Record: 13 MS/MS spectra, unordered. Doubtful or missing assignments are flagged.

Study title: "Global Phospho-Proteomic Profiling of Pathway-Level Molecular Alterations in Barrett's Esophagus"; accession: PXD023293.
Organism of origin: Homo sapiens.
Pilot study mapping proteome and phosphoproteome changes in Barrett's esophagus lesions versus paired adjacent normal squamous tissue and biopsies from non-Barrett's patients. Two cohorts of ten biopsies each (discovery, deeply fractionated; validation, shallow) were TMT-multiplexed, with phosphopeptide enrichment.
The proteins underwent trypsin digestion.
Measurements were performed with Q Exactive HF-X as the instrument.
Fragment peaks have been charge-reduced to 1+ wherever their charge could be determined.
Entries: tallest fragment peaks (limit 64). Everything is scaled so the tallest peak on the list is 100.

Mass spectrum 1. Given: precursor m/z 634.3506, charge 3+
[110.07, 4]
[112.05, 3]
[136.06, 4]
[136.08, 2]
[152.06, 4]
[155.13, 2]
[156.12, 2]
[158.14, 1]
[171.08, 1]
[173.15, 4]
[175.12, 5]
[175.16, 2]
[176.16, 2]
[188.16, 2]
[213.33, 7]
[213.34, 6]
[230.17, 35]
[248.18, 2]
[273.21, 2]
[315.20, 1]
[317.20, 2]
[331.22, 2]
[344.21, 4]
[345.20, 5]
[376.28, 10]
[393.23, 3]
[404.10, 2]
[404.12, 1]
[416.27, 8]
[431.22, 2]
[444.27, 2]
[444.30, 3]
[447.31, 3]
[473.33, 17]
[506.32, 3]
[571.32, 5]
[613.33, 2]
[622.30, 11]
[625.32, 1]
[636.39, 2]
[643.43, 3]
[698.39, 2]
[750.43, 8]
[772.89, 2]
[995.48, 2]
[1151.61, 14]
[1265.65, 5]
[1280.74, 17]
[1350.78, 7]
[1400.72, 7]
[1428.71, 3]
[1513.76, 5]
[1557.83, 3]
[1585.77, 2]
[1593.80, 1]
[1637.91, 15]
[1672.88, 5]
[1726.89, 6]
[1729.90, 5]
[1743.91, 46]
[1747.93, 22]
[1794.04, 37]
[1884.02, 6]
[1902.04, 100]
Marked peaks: [(376.28, "y1"), (473.33, "y2"), (636.39, "y3"), (750.43, "y4"), (1557.83, "y9"), (344.21, "b1"), (622.30, "b3"), (1151.61, "b6"), (1265.65, "b7"), (1428.71, "b8"), (1400.72, "a8"), (136.08, "Imm-Y"), (230.17, "tag ion")]
Match: [TMT6plex]-NYDGK[TMT6plex]N[Deamidated]NYPK[TMT6plex] (prob. 98%)
Modified residues: a TMT 6/10/11-plex tag on the N-terminus, a TMT 6/10/11-plex tag on K5, deamidation on N6 and a TMT 6/10/11-plex tag on K10; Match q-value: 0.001; Source protein: Phosphopentomutase (PGM2, Q96G03); Position in protein: 499-508; Protein's organism: Homo sapiens; Measured neutral mass: 1900.030 Da

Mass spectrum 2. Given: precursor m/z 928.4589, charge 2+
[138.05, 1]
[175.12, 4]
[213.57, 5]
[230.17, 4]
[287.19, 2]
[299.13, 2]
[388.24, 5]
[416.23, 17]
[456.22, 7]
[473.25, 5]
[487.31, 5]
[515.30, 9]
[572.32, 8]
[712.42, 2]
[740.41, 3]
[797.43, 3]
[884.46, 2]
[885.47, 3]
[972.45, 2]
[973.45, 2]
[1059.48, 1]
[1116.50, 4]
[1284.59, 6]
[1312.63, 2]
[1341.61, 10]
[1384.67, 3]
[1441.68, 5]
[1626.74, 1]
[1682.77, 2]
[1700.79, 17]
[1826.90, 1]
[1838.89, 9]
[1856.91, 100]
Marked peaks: [(175.12, "y1"), (473.25, "y4"), (972.45, "y10"), (1059.48, "y11"), (1116.50, "y12"), (1284.59, "y14"), (1341.61, "y15"), (287.19, "b1"), (416.23, "b2"), (515.30, "b3"), (572.32, "b4"), (740.41, "b6"), (797.43, "b7"), (884.46, "b8"), (1312.63, "b13"), (456.22, "y4-NH3"), (388.24, "a2"), (487.31, "a3"), (712.42, "a6"), (299.13, "internal-P[Oxidation]GQ"), (230.17, "tag ion"), (885.47, "b8 isotope"), (973.45, "y10 isotope")]
Match: [TMT6plex]-GEVGPAGSP[Oxidation]GSNGAP[Oxidation]GQR (prob. 70%)
Measured neutral mass: 1854.903 Da

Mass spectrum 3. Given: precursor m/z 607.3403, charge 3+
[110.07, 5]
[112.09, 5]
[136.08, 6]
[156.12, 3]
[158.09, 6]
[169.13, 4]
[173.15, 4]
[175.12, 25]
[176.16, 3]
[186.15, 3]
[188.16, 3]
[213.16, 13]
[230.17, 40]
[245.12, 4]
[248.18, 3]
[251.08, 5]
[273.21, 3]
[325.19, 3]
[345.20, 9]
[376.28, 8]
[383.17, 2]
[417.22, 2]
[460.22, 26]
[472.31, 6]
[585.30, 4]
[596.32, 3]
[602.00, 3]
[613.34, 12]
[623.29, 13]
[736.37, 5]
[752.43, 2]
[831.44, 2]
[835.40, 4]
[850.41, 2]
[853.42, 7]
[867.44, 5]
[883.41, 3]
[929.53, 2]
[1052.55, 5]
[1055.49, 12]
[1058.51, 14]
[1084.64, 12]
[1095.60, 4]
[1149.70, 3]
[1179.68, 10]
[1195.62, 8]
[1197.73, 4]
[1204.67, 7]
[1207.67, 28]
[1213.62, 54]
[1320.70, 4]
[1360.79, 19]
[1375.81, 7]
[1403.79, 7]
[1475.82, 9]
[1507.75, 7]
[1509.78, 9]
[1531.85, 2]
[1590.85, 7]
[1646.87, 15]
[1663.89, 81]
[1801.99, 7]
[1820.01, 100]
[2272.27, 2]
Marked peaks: [(175.12, "y1"), (417.22, "y3"), (613.34, "y5"), (1084.64, "y8"), (1197.73, "y9"), (1360.79, "y10"), (1475.82, "y11"), (345.20, "b1"), (460.22, "b2"), (623.29, "b3"), (736.37, "b4"), (850.41, "b6"), (1207.67, "b7"), (1403.79, "b9"), (1531.85, "b10"), (158.09, "y1-NH3"), (596.32, "y5-NH3"), (1179.68, "a7"), (1375.81, "a9"), (1820.01, "prec"), (325.19, "internal-PVQ"), (472.31, "internal-GGK[TMT6plex]"), (112.09, "Imm-R-NH3"), (136.08, "Imm-Y"), (230.17, "tag ion")]
Match: [TMT6plex]-DDYLGGK[TMT6plex]PVQNR (prob. 99%)
Modified residues: a TMT 6/10/11-plex tag on the N-terminus and a TMT 6/10/11-plex tag on K7; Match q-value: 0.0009; Source protein: Scinderin (SCIN, Q9Y6U3); Position in protein: 86-97; Protein's organism: Homo sapiens; Measured neutral mass: 1818.999 Da; Termini: one end was not made by the enzyme

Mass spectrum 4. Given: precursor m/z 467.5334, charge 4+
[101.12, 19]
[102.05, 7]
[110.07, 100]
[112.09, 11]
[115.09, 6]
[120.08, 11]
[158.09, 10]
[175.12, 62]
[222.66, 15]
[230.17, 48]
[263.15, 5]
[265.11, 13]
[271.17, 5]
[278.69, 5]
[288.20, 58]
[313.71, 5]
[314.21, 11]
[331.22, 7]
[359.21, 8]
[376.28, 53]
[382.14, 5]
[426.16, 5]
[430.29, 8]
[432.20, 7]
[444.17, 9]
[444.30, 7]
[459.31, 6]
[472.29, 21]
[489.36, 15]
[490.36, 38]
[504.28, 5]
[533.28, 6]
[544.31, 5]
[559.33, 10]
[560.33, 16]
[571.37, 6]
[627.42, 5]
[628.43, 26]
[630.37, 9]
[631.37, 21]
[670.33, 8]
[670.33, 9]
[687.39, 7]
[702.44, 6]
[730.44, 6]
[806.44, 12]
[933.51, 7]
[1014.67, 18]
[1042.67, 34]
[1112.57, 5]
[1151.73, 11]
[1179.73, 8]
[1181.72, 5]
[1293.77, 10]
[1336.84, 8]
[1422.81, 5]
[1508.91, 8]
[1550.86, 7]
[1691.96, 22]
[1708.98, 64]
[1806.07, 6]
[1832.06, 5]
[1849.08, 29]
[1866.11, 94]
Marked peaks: [(175.12, "y1"), (331.22, "y2"), (444.30, "y3"), (222.66, "y3++"), (687.39, "y5"), (1181.72, "y7"), (359.21, "b1"), (472.29, "b2"), (571.37, "b3"), (1042.67, "b5"), (1179.73, "b6"), (1293.77, "b7"), (1422.81, "b8"), (158.09, "y1-NH3"), (806.44, "y6-H2O"), (1014.67, "a5"), (1151.73, "a6"), (1866.11, "prec"), (102.05, "Imm-E"), (110.07, "Imm-H"), (112.09, "Imm-R-NH3"), (230.17, "tag ion")]
Match: [TMT6plex]-EIVNK[TMT6plex]HNELRR as its M+1 isotope (prob. 99%)
Modified residues: a TMT 6/10/11-plex tag on the N-terminus and a TMT 6/10/11-plex tag on K5; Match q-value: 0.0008; Source protein: Cysteine-rich secretory protein 3 (CRISP3, P54108); Position in protein: 41-51; Protein's organism: Homo sapiens; Measured neutral mass: 1866.104 Da (M+1 peak)

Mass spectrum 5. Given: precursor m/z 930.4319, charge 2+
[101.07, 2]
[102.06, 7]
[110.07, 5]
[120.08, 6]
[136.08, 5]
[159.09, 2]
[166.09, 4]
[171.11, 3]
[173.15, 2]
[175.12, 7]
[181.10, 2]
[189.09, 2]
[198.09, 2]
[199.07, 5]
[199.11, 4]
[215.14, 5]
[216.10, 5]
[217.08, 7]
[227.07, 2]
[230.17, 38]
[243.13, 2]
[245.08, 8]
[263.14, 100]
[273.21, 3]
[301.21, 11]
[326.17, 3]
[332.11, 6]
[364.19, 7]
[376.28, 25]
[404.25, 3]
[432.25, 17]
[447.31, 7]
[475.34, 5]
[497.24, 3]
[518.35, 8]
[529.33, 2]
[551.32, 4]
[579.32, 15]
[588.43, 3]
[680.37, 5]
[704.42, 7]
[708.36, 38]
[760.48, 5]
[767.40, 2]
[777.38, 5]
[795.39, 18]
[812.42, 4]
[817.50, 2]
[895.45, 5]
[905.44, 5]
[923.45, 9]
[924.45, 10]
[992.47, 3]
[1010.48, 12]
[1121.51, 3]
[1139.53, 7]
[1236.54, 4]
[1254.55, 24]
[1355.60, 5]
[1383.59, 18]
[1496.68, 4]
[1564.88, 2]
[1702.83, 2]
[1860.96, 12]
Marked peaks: [(166.09, "y1"), (263.14, "y2"), (364.19, "y3"), (301.21, "b1"), (432.25, "b2"), (579.32, "b3"), (708.36, "b4"), (795.39, "b5"), (923.45, "b6"), (1010.48, "b7"), (1139.53, "b8"), (1254.55, "b9"), (1383.59, "b10"), (1496.68, "b11"), (777.38, "b5-H2O"), (905.44, "b6-H2O"), (992.47, "b7-H2O"), (1121.51, "b8-H2O"), (1236.54, "b9-H2O"), (273.21, "a1"), (404.25, "a2"), (551.32, "a3"), (680.37, "a4"), (767.40, "a5"), (895.45, "a6"), (1355.60, "a10"), (171.11, "internal-TP-CO"), (181.10, "internal-TP-H2O"), (189.09, "internal-ES-CO"), (198.09, "internal-SQ-H2O"), (199.07, "internal-ES-H2O"), (199.11, "internal-TP"), (215.14, "internal-LT"), (216.10, "internal-SQ"), (217.08, "internal-ES"), (227.07, "internal-ED-H2O"), (243.13, "internal-EL"), (245.08, "internal-ED"), (332.11, "internal-SED"), (101.07, "Imm-Q"), (102.06, "Imm-E"), (120.08, "Imm-F"), (230.17, "tag ion"), (924.45, "b6 isotope")]
Match: [TMT6plex]-AMFESQSEDELTPF (prob. 99%)
Modified residues: a TMT 6/10/11-plex tag on the N-terminus; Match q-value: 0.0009; Source protein: X-ray repair cross-complementing protein 6 (XRCC6, P12956); Position in protein: 47-60; Protein's organism: Homo sapiens; Measured neutral mass: 1858.849 Da; Termini: one end was not made by the enzyme

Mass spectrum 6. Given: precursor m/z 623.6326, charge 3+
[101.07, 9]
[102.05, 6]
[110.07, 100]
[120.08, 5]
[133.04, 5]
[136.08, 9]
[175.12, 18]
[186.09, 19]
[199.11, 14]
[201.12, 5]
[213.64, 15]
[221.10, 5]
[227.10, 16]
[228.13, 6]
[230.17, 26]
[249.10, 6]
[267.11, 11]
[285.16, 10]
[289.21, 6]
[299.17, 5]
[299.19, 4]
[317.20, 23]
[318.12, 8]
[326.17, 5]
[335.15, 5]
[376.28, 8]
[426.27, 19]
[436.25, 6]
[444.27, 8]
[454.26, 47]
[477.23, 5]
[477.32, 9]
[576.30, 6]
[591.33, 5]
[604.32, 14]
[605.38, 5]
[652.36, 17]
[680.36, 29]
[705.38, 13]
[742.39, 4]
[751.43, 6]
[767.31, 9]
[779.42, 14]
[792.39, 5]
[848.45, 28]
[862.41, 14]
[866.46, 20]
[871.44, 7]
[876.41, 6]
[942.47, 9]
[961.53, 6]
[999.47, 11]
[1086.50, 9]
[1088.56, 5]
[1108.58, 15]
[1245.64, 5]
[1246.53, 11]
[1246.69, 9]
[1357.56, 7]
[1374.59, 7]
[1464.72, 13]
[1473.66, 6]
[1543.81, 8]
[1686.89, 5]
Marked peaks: [(175.12, "y1"), (767.31, "y6"), (477.23, "b2"), (576.30, "b3"), (876.41, "b6"), (101.07, "Imm-Q"), (133.04, "Imm-C(cam)"), (136.08, "Imm-Y"), (230.17, "tag ion")]
Match: [TMT6plex]-C[Carbamidomethyl]SVQN[Deamidated]GLLGC[Carbamidomethyl]YPDR (prob. 50%)
Measured neutral mass: 1867.876 Da

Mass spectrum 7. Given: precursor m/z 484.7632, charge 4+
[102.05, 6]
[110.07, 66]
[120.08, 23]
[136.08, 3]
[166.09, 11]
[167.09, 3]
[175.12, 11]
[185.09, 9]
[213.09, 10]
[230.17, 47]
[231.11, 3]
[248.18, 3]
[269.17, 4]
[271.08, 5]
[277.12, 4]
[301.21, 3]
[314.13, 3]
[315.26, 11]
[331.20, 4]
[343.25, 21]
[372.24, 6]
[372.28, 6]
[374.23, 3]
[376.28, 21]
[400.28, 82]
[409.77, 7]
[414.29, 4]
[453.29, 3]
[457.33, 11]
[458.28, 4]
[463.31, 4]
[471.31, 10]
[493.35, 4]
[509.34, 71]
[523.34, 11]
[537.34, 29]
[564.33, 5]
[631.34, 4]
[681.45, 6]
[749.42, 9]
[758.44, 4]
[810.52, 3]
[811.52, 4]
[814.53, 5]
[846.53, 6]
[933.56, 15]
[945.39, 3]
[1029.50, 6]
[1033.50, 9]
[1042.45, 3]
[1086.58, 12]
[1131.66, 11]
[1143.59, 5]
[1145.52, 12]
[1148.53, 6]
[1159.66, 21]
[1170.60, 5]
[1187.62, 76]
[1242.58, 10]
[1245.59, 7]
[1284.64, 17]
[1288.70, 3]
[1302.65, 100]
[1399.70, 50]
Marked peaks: [(376.28, "y1"), (523.34, "y2"), (1086.58, "y7"), (1187.62, "y8"), (1302.65, "y9"), (1399.70, "y10"), (343.25, "b1"), (400.28, "b2"), (537.34, "b3"), (269.17, "b3++"), (749.42, "b5"), (1170.60, "y8-NH3"), (1284.64, "y9-H2O"), (315.26, "a1"), (372.28, "a2"), (509.34, "a3"), (185.09, "internal-PD-CO"), (213.09, "internal-PD"), (314.13, "internal-PDT"), (110.07, "Imm-H"), (120.08, "Imm-F"), (230.17, "tag ion")]
Match: [TMT6plex]-LGHPDTLNQGEFK[TMT6plex] with a sodium ion in place of a proton (+21.982 Da); the site is not settled (prob. 90%)
Source protein: Protein S100-A9 (S100A9, P06702); Position in protein: 26-38; Protein's organism: Homo sapiens; Measured neutral mass: 1935.024 Da

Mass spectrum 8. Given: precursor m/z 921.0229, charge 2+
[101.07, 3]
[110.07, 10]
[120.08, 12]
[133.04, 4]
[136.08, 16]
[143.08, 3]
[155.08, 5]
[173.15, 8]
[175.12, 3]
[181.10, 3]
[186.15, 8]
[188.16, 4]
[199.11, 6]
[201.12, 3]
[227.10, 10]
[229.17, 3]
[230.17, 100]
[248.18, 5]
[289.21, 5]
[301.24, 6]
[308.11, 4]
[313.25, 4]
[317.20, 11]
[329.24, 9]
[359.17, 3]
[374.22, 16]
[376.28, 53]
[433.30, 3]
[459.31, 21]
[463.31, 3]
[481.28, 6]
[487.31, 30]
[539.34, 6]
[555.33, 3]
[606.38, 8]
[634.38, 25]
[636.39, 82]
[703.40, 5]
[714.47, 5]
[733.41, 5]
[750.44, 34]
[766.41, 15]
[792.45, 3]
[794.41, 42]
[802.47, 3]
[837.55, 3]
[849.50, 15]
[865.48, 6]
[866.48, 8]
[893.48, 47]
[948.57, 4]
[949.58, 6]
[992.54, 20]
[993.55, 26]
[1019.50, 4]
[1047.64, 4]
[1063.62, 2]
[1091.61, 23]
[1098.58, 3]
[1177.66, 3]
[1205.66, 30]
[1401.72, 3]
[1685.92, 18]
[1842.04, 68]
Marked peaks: [(376.28, "y1"), (539.34, "y2"), (636.39, "y3"), (750.44, "y4"), (849.50, "y5"), (948.57, "y6"), (1047.64, "y7"), (317.20, "b1"), (374.22, "b2"), (487.31, "b3"), (634.38, "b4"), (794.41, "b5"), (893.48, "b6"), (992.54, "b7"), (1091.61, "b8"), (1205.66, "b9"), (733.41, "y4-NH3"), (289.21, "a1"), (459.31, "a3"), (606.38, "a4"), (766.41, "a5"), (865.48, "a6"), (1063.62, "a8"), (1177.66, "a9"), (308.11, "internal-FC[Carbamidomethyl]"), (359.17, "internal-C[Carbamidomethyl]VV"), (120.08, "Imm-F"), (133.04, "Imm-C(cam)"), (136.08, "Imm-Y"), (230.17, "tag ion")]
Match: [TMT6plex]-SGLFC[Carbamidomethyl]VVVNPYK[TMT6plex] (prob. 99%)
Modified residues: a TMT 6/10/11-plex tag on the N-terminus, carbamidomethylation on C5 and a TMT 6/10/11-plex tag on K12; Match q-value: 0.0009; Source protein: Myosin-11 (MYH11, P35749); Position in protein: 118-129; Protein's organism: Homo sapiens; Measured neutral mass: 1840.031 Da; Termini: one end was not made by the enzyme

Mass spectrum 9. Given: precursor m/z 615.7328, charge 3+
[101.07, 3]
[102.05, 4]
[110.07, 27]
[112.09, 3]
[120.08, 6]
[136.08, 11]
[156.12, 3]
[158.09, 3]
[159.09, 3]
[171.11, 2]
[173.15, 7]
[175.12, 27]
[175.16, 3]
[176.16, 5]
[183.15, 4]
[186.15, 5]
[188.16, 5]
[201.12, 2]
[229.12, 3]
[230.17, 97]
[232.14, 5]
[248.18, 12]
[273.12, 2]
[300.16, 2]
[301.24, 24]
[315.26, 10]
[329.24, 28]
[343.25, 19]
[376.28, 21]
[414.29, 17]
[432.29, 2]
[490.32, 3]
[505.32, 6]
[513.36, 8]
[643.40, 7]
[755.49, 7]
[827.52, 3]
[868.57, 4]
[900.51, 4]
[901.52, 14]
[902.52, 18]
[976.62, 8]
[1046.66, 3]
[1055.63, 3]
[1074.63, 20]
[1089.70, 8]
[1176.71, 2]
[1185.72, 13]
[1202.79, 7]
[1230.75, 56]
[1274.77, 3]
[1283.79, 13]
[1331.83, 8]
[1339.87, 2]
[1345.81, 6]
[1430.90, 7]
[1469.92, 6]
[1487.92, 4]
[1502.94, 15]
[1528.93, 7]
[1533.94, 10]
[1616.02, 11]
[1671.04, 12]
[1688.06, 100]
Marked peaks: [(376.28, "y1"), (505.32, "y2"), (976.62, "y4"), (1089.70, "y5"), (1202.79, "y6"), (1331.83, "y7"), (1430.90, "y8"), (343.25, "b1"), (414.29, "b2"), (513.36, "b3"), (755.49, "b5"), (868.57, "b6"), (1339.87, "b8"), (315.26, "a1"), (102.05, "Imm-E"), (230.17, "tag ion")]
Match: [TMT6plex]-LAVEILNK[TMT6plex]EK[TMT6plex] as its M+1 isotope (prob. 99%)
Modified residues: a TMT 6/10/11-plex tag on the N-terminus, a TMT 6/10/11-plex tag on K8 and a TMT 6/10/11-plex tag on K10; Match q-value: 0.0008; Source protein: Interferon-induced, double-stranded RNA-activated protein kinase (EIF2AK2, P19525); Position in protein: 70-79; Protein's organism: Homo sapiens; Measured neutral mass: 1844.177 Da (M+1 peak)

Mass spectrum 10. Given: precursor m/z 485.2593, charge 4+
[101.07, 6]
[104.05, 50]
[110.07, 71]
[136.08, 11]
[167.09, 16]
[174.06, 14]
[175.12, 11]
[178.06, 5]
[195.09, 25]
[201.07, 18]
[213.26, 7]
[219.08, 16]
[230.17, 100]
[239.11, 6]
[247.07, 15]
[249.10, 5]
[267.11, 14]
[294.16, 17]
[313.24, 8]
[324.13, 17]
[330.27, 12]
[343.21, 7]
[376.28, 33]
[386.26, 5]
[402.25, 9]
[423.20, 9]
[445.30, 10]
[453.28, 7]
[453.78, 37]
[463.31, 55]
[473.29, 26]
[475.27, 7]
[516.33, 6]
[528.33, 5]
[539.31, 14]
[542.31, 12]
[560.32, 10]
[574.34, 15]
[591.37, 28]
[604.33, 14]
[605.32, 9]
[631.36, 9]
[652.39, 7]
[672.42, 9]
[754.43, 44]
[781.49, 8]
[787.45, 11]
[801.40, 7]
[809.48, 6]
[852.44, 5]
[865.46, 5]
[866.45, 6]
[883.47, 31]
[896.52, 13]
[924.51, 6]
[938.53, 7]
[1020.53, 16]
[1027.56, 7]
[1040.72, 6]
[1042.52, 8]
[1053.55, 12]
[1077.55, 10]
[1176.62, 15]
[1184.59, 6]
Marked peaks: [(376.28, "y1"), (463.31, "y2"), (591.37, "y3"), (754.43, "y4"), (883.47, "y5"), (1020.53, "y6"), (1077.55, "y7"), (1176.62, "y8"), (247.07, "b2"), (604.33, "b3"), (1184.59, "b9"), (445.30, "y2-H2O"), (574.34, "y3-NH3"), (865.46, "y5-H2O"), (866.45, "y5-NH3"), (294.16, "b3-NH3++"), (219.08, "a2"), (167.09, "internal-GH-CO"), (195.09, "internal-GH"), (239.11, "internal-HE-CO"), (249.10, "internal-HE-H2O"), (267.11, "internal-HE"), (324.13, "internal-GHE"), (423.20, "internal-VGHE"), (473.29, "internal-DK[TMT6plex]"), (516.33, "internal-K[TMT6plex]SA"), (542.31, "internal-DK[TMT6plex]S-H2O"), (560.32, "internal-DK[TMT6plex]S"), (631.36, "internal-DK[TMT6plex]SA"), (101.07, "Imm-Q"), (104.05, "Imm-M"), (110.07, "Imm-H"), (136.08, "Imm-Y"), (230.17, "tag ion")]
Match: MDK[TMT6plex]SAVGHEYQSK[TMT6plex] (prob. 99%)
Modified residues: a TMT 6/10/11-plex tag on K3 and a TMT 6/10/11-plex tag on K13; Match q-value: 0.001; Source protein: Src substrate cortactin (CTTN, Q14247); Position in protein: 95-107; Protein's organism: Homo sapiens; Measured neutral mass: 1937.008 Da

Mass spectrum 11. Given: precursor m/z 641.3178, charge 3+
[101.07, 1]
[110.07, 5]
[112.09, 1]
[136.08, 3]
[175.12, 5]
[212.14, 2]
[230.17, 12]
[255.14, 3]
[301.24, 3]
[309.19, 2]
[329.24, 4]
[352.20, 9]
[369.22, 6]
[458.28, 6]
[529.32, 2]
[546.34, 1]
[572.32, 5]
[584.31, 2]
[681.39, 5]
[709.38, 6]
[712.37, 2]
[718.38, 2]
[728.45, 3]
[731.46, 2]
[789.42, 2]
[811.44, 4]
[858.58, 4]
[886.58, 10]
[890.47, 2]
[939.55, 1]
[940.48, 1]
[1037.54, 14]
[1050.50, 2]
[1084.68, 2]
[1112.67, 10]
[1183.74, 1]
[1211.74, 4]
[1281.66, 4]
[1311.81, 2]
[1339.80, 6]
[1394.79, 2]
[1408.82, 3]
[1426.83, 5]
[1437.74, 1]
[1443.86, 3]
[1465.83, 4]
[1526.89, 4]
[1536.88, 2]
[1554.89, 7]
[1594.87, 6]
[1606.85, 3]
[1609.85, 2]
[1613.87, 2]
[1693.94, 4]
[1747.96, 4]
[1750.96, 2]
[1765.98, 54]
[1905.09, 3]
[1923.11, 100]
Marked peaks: [(175.12, "y1"), (718.38, "y8"), (789.42, "y9"), (890.47, "y10"), (1050.50, "y11"), (458.28, "b2"), (572.32, "b3"), (709.38, "b4"), (681.39, "a4"), (110.07, "Imm-H"), (112.09, "Imm-R-NH3"), (136.08, "Imm-Y"), (230.17, "tag ion")]
Match: [TMT6plex]-LDNHYC[Carbamidomethyl]TASATAAAAR (prob. 90%)
Modified residues: a TMT 6/10/11-plex tag on the N-terminus and carbamidomethylation on C6; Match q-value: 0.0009; Source protein: Mucin-5B (MUC5B, Q9HC84); Position in protein: 5116-5131; Protein's organism: Homo sapiens; Measured neutral mass: 1920.932 Da; Termini: one end was not made by the enzyme

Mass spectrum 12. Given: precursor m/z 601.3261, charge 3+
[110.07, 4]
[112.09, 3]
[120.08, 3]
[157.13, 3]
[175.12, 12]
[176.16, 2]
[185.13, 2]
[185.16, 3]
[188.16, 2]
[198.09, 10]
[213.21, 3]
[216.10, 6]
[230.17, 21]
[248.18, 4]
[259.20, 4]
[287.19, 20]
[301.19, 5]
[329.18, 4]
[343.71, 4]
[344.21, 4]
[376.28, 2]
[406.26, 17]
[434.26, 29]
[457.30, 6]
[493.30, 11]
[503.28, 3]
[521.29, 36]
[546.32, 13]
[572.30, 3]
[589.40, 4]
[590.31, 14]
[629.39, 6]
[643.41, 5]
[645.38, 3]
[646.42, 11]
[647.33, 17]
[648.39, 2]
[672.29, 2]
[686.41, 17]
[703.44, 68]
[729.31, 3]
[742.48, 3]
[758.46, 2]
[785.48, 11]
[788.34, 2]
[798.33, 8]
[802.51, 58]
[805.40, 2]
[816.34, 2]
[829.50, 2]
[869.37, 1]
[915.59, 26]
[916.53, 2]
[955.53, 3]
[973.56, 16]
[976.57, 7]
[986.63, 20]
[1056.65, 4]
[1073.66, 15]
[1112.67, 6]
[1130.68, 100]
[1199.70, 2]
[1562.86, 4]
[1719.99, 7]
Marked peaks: [(175.12, "y1"), (589.40, "y3"), (646.42, "y4"), (703.44, "y5"), (802.51, "y6"), (915.59, "y7"), (986.63, "y8"), (1073.66, "y9"), (1130.68, "y10"), (287.19, "b1"), (434.26, "b2"), (521.29, "b3"), (672.29, "b4"), (729.31, "b5"), (816.34, "b6"), (629.39, "y4-NH3"), (686.41, "y5-NH3"), (343.71, "y5-NH3++"), (785.48, "y6-NH3"), (1112.67, "y10-H2O"), (503.28, "b3-H2O"), (798.33, "b6-H2O"), (869.37, "b7-H2O"), (259.20, "a1"), (406.26, "a2"), (493.30, "a3"), (788.34, "a6"), (157.13, "internal-AI-CO"), (185.13, "internal-AI"), (198.09, "internal-GSA-H2O"), (216.10, "internal-GSA"), (329.18, "internal-GSAI"), (112.09, "Imm-R-NH3"), (120.08, "Imm-F"), (230.17, "tag ion")]
Match: [TMT6plex]-GFSC[Trioxidation]GSAIVGGGK[TMT6plex]R (prob. 90%)
Modified residues: a TMT 6/10/11-plex tag on the N-terminus, trioxidation on C4 and a TMT 6/10/11-plex tag on K13; Source protein: Keratin, type II cytoskeletal 4 (KRT4, P19013); Position in protein: 14-27; Protein's organism: Homo sapiens; Measured neutral mass: 1800.956 Da

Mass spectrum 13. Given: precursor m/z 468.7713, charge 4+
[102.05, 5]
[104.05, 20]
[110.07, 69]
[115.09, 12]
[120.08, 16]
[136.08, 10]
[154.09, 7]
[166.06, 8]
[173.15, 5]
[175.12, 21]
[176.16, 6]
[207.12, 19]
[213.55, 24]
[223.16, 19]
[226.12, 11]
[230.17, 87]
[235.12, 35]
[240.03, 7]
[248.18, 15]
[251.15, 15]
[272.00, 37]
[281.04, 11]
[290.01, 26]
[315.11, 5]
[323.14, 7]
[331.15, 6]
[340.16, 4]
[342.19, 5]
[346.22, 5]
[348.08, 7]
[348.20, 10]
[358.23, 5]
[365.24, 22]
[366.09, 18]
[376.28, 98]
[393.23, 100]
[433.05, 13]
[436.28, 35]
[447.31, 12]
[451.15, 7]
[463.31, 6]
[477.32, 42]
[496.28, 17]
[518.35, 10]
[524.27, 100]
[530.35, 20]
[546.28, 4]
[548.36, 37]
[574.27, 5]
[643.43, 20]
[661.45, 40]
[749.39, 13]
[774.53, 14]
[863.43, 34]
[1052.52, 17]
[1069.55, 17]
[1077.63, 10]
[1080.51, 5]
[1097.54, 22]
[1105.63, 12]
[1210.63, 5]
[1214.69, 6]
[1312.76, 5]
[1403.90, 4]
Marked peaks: [(376.28, "y1"), (477.32, "y2"), (548.36, "y3"), (661.45, "y4"), (774.53, "y5"), (393.23, "b1"), (524.27, "b2"), (749.39, "b4"), (863.43, "b5"), (1097.54, "b7"), (1210.63, "b8"), (530.35, "y3-H2O"), (643.43, "y4-H2O"), (1080.51, "b7-NH3"), (365.24, "a1"), (496.28, "a2"), (1069.55, "a7"), (207.12, "internal-PH-CO"), (223.16, "internal-HI-CO"), (226.12, "internal-PQ"), (235.12, "internal-PH"), (251.15, "internal-HI"), (340.16, "internal-PQN"), (348.20, "internal-PHI"), (574.27, "internal-PQNPH"), (104.05, "Imm-M"), (110.07, "Imm-H"), (136.08, "Imm-Y"), (230.17, "tag ion")]
Match: [TMT6plex]-YMPQNPHIIATK[TMT6plex] as its M+1 isotope (prob. 99%)
Modified residues: a TMT 6/10/11-plex tag on the N-terminus and a TMT 6/10/11-plex tag on K12; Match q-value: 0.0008; Source protein: Histone-binding protein RBBP7 (RBBP7, Q16576); Position in protein: 131-142; Protein's organism: Homo sapiens; Measured neutral mass: 1871.056 Da (M+1 peak)